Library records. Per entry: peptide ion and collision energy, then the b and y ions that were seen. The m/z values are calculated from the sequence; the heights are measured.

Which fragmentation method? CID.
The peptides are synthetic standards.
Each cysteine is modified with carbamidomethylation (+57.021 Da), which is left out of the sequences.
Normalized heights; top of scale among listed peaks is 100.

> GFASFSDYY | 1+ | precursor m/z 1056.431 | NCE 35
[875.3570:100] = b8
[852.3410:7] = y7
[781.3039:7] = y6
[712.2937:15] = b7
[694.2719:20] = y5
[597.2667:4] = b6
[547.2035:2] = y4
[510.2347:6] = b5
[460.1714:1] = y3
[345.1445:2] = y2

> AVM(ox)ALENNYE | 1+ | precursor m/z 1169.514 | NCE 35
[1022.4612:100] = b9
[999.4088:11] = y8
[859.3978:24] = b8
[852.3734:7] = y7
[781.3363:5] = y6
[745.3549:12] = b7
[668.2522:6] = y5
[631.3120:18] = b6
[539.2096:1] = y4
[502.2694:12] = b5
[389.1853:4] = b4

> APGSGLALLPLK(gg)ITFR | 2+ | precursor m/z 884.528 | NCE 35
[1599.9581:1] = y14
[1455.9045:2] = y12
[1398.8832:2] = y11
[1345.8202:2] = b13
[1285.7991:15] = y10
[1232.7361:2] = b12
[1214.7620:22] = y9
[1101.6779:36] = y8
[990.5983:3] = b11
[988.5938:100] = y7
[891.5411:1] = y6
[849.0091:5] = y15^2
[800.4827:4] = y14^2
[780.4614:25] = b9
[778.4570:4] = y5
[667.3774:13] = b8
[554.2933:5] = b7
[551.3426:1] = y8^2
[536.3191:7] = y4
[483.2562:6] = b6
[423.2350:3] = y3

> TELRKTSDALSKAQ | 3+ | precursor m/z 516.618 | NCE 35
[1202.6376:1] = b11
[1115.6055:3] = b10
[931.4843:4] = b8
[920.4683:1] = y9
[819.4207:10] = y8
[816.4574:4] = b7
[732.3887:15] = y7
[729.4254:7] = b6
[723.8992:6] = y13^2
[701.3884:98] = b13^2
[665.8699:46] = b12^2
[659.3779:79] = y12^2
[628.3777:26] = b5
[617.3617:66] = y6
[602.8359:4] = y11^2
[601.8224:12] = b11^2
[558.3064:29] = b10^2
[546.3246:46] = y5
[524.7853:1] = y10^2
[501.7644:54] = b9^2
[500.2827:16] = b4
[466.2458:100] = b8^2
[460.7378:3] = y9^2
[433.2405:69] = y4
[410.2140:3] = y8^2
[408.7323:12] = b7^2
[365.2163:21] = b6^2
[346.2085:9] = y3
[344.1816:6] = b3
[314.6925:3] = b5^2
[309.1845:3] = y6^2
[273.6659:3] = y5^2
[231.0975:24] = b2
[218.1135:9] = y2
[147.0764:3] = y1

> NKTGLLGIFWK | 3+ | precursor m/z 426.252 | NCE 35
[797.4880:2] = b8
[763.4501:4] = y6
[684.4039:32] = b7
[650.3661:61] = y5
[627.3824:39] = b6
[593.3446:17] = y4
[581.8528:4] = y10^2
[565.8215:10] = b10^2
[517.8053:4] = y9^2
[514.2984:52] = b5
[480.2605:100] = y3
[472.7818:11] = b9^2
[467.2815:7] = y8^2
[438.7707:2] = y7^2
[401.2143:10] = b4
[399.2476:74] = b8^2
[382.2287:34] = y6^2
[344.1928:2] = b3
[342.7056:13] = b7^2
[333.1921:11] = y2
[325.6867:53] = y5^2
[314.1949:35] = b6^2
[297.1759:18] = y4^2
[257.6528:4] = b5^2
[243.1452:12] = b2
[240.6339:6] = y3^2
[201.1108:2] = b4^2
[147.1128:3] = y1

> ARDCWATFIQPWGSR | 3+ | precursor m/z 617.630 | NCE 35
[1249.5782:6] = b10
[1121.5197:3] = b9
[1091.5632:2] = y9
[1008.4356:15] = b8
[990.5156:4] = y8
[861.3672:9] = b7
[843.4471:14] = y7
[838.8856:8] = b14^2
[812.3723:3] = y13^2
[795.3695:6] = b13^2
[766.8588:4] = b12^2
[760.3195:5] = b6
[730.3631:39] = y6
[689.2824:5] = b5
[674.8435:2] = y11^2
[673.8192:4] = b11^2
[625.2928:4] = b10^2
[602.3045:100] = y5
[581.8038:5] = y10^2
[561.2635:37] = b9^2
[546.2853:10] = y9^2
[505.2518:17] = y4
[504.7214:19] = b8^2
[503.2031:5] = b4
[495.7614:28] = y8^2
[431.1872:3] = b7^2
[422.2272:11] = y7^2
[380.6634:3] = b6^2
[365.6852:4] = y6^2
[345.1448:1] = b5^2
[319.1725:6] = y3
[301.6559:16] = y5^2
[262.1510:2] = y2
[253.1295:1] = y4^2
[228.1455:2] = b2

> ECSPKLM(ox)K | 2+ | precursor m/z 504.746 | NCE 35
[879.4427:1] = y7
[862.3798:12] = b7
[719.4120:100] = y6
[632.3800:37] = y5
[602.2603:1] = b5
[535.3272:3] = y4
[474.1653:9] = b4
[440.2250:58] = y7^2
[431.6935:6] = b7^2
[407.2323:9] = y3
[377.1125:6] = b3
[360.2097:15] = y6^2
[358.1758:3] = b6^2
[316.6936:4] = y5^2
[294.1482:4] = y2
[290.0805:33] = b2
[268.1673:9] = y4^2
[147.1128:1] = y1

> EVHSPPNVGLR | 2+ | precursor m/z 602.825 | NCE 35
[839.4734:50] = y8
[752.4413:100] = y7
[655.3886:3] = y6
[558.3358:3] = y5
[538.3040:12] = y10^2
[488.7698:69] = y9^2
[453.2092:34] = b4
[366.1772:22] = b3
[345.2245:3] = y3

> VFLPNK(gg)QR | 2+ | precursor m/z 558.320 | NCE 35
[941.5203:1] = b7
[869.4952:16] = y6
[813.4617:2] = b6
[756.4111:100] = y5
[659.3583:4] = y4
[545.3154:3] = y3
[508.7854:6] = y7^2
[435.2512:84] = y6^2
[378.7092:57] = y5^2
[360.2282:16] = b3
[303.1775:3] = y2
[247.1441:38] = b2
[175.1190:1] = y1

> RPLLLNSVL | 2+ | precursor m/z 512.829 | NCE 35
[893.5567:32] = b8
[794.4883:30] = b7
[707.4563:7] = b6
[593.4133:8] = b5
[545.3293:3] = y5
[480.3293:8] = b4
[447.2820:100] = b8^2
[432.2453:3] = y4
[397.7478:40] = b7^2
[354.2318:2] = b6^2
[254.1611:2] = b2
[231.1703:3] = y2

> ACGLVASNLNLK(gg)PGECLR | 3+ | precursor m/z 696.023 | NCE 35
[1355.7100:3] = b12
[1200.6154:1] = y9
[1113.5721:5] = b11
[1086.5724:2] = y8
[1000.4880:3] = b10
[973.4884:5] = y7
[956.4744:3] = b17^2
[927.9963:100] = y16^2
[899.9324:12] = b16^2
[886.4451:4] = b9
[842.9436:40] = y14^2
[819.9171:4] = b15^2
[793.4094:43] = y13^2
[773.3610:2] = b8
[757.8908:11] = y12^2
[755.3958:1] = b14^2
[731.3505:77] = y6
[714.3748:3] = y11^2
[678.3586:26] = b12^2
[659.3181:3] = b7
[657.3533:12] = y10^2
[634.2977:6] = y5
[600.8113:9] = y9^2
[577.2762:2] = y4
[572.2861:11] = b6
[543.7899:5] = y8^2
[501.2490:14] = b5
[487.2478:13] = y7^2
[448.2337:3] = y3
[402.1806:12] = b4
[366.1789:12] = y6^2
[317.6525:2] = y5^2
[289.0965:8] = b3
[288.2030:3] = y2
[232.0750:5] = b2

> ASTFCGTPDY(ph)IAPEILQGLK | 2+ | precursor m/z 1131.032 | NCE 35
[1944.8448:4] = b17
[1703.7023:4] = b15
[1694.8401:14] = y15
[1637.8186:12] = y14
[1590.6182:1] = b14
[1536.7710:95] = y13
[1461.5756:6] = b13
[1439.7181:7] = y12
[1364.5228:29] = b12
[1324.6913:8] = y11
[1293.4857:18] = b11
[1180.4016:5] = b10
[1095.5131:17] = y19^2
[1081.6616:28] = y10
[1051.9971:15] = y18^2
[968.5775:84] = y9
[937.3720:6] = b9
[927.9390:26] = y16^2
[897.5404:100] = y8
[847.9237:2] = y15^2
[822.3451:8] = b8
[819.4130:2] = y14^2
[800.4876:4] = y7
[768.8891:4] = y13^2
[725.2923:14] = b7
[720.3627:3] = y12^2
[671.4450:17] = y6
[662.8492:7] = y11^2
[624.2446:7] = b6
[567.2231:2] = b5
[558.3610:16] = y5
[541.3344:1] = y10^2
[445.2769:8] = y4
[407.1925:2] = b4

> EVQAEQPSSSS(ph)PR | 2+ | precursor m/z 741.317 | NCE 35
[1125.4572:10] = y10
[1054.4200:6] = y9
[1043.4640:3] = b10
[956.4319:2] = b9
[925.3775:9] = y8
[869.4000:2] = b8
[797.3189:100] = y7
[782.3679:1] = b7
[700.2662:7] = y6
[685.3151:30] = b6
[676.7957:1] = y12^2
[627.2615:20] = y11^2
[613.2341:5] = y5
[563.2322:2] = y10^2
[557.2566:17] = b5
[526.2021:5] = y4
[439.1701:6] = y3
[428.2140:6] = b4
[357.1768:4] = b3
[272.1717:6] = y2

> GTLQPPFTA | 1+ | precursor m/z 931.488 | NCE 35
[842.4407:23] = b8
[773.4192:2] = y7
[741.3930:9] = b7
[660.3351:5] = y6
[532.2766:100] = y5
[497.2718:1] = b5
[435.2238:3] = y4